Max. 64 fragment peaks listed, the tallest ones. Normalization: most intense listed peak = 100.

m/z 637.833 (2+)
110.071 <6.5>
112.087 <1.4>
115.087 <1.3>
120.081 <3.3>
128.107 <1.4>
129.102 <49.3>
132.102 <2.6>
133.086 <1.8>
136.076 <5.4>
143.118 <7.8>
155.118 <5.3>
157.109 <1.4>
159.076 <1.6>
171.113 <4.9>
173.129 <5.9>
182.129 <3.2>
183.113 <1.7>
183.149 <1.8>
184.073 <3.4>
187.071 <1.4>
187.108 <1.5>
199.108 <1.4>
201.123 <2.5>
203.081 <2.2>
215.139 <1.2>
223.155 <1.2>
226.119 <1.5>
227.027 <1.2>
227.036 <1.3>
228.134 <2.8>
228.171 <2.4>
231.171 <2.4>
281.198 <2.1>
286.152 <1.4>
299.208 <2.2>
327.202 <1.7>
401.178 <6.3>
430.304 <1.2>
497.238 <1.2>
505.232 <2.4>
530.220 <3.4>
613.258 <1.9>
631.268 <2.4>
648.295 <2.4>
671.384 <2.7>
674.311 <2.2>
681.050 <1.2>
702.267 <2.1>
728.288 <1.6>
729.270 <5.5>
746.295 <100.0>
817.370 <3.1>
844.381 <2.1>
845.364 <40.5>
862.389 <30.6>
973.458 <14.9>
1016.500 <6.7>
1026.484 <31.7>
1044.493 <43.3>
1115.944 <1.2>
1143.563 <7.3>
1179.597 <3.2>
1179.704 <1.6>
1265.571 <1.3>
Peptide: REDETDVKAVL
Reliability: 99%
Alternatives: nothing close
PTMs: none; Chemical formula: C53H91N15O21; Theoretical neutral mass: 1273.6514 Da; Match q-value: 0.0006; Taxon: Homo sapiens; Precursor neutral mass: 1273.651 Da; Order not fixed by the main ion series: R1-E2
Annotation: 112.087 imm(R-NH3), 132.102 y1, 143.118 internal AV-CO, 171.113 internal AV, 228.171 internal VK, 231.171 y2, 286.152 b2, 299.208 internal VKA, 401.178 b3, 430.304 y4, 530.220 b4, 613.258 b5-H2O, 631.268 b5, 728.288 b6-H2O, 729.270 b6-NH3, 746.295 b6, 817.370 a7, 845.364 b7, 973.458 b8, 1016.500 a9, 1026.484 b9-H2O, 1044.493 b9, 1143.563 b10

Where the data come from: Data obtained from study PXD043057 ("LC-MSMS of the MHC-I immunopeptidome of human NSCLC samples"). The sample derives from Homo sapiens. Conditions of this sample: material: lung tumor tissue; clinical group: non-small cell lung carcinoma; extract: MHC class I immunoprecipitation (W6/32), eluted peptides. No protease was used to prepare these peptides. MS instrument: orbitrap.